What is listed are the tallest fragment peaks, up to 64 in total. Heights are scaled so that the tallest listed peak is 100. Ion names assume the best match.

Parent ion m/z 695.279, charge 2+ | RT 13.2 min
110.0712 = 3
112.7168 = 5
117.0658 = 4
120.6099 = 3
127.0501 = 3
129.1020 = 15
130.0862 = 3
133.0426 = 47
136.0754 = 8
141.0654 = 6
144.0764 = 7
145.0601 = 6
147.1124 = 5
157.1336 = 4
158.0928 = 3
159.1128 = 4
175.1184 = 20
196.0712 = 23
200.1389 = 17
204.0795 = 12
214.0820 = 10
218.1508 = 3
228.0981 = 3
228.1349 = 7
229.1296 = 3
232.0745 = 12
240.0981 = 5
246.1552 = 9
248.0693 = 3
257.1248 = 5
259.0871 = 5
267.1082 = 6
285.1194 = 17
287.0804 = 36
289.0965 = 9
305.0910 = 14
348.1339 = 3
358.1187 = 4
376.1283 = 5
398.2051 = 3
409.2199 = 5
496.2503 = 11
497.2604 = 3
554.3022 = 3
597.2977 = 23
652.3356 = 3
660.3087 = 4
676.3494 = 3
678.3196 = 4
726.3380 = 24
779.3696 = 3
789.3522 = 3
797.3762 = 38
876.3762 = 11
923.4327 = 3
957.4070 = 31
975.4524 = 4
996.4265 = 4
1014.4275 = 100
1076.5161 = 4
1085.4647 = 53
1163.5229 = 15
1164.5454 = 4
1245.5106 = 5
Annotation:
- a2, 117.0658
- b2-H2O, 127.0501
- imm(C(cam)), 133.0426
- imm(Y), 136.0754
- b2, 145.0601
- y1-NH3, 158.0928
- y1, 175.1184
- internal-C(+57.02)A-CO, 204.0795
- y2-NH3, 229.1296
- internal-C(+57.02)A, 232.0745
- y2, 246.1552
- internal-SC(+57.02), 248.0693
- b3-H2O, 287.0804
- internal-C(+57.02)AG, 289.0965
- b3, 305.0910
- a4, 348.1339
- b4-H2O, 358.1187
- b4, 376.1283
- y3, 409.2199
- y4, 496.2503
- y5, 597.2977
- y6, 726.3380
- y7-H2O, 779.3696
- y7, 797.3762
- y8, 957.4070
- y9-H2O, 996.4265
- y9, 1014.4275
- y10, 1085.4647
Best candidate: GSC(+57.02)AGC(+57.02)AETSYAR
Chance of being right: 99%
Modifications: carbamidomethylation on C3 and carbamidomethylation on C6
Intensity explained: 68%
Backbone bonds with an ion: 11 of 12
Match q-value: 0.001
Measured neutral mass: 1388.543 Da
Peptide ends: one end was not made by the enzyme
Residues the ladder does not order: G1-S2

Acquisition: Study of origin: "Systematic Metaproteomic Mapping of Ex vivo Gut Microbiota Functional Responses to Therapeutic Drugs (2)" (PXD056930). Experimental condition: organism: human gut metagenome; material: feces (ex vivo cultured gut microbiota). The enzyme used for digestion was trypsin. Acquired on Orbitrap Exploris 480 with HCD.